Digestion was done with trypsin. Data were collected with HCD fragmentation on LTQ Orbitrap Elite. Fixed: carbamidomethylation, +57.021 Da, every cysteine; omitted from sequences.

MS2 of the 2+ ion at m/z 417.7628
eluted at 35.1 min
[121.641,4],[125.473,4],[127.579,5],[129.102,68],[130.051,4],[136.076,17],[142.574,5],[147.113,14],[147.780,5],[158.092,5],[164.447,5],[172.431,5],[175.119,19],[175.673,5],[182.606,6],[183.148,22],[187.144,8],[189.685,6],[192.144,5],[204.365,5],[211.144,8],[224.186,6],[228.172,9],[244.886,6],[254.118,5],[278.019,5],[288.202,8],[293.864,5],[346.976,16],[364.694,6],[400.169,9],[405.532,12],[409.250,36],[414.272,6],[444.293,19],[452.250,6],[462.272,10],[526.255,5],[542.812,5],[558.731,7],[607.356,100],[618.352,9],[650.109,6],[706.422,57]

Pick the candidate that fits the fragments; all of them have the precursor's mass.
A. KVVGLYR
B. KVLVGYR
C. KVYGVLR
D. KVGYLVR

Candidate C: KVYGVLR.

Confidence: very high, 99%
Interpreted peaks: 175.119 y1+; 288.202 y2+; 444.293 y4+; 607.356 y5+; 706.422 y6+; 228.172 b2+; 158.092 y1-NH3+; 211.144 b2-NH3+; 409.250 p-NH3++; 136.076 immonium Y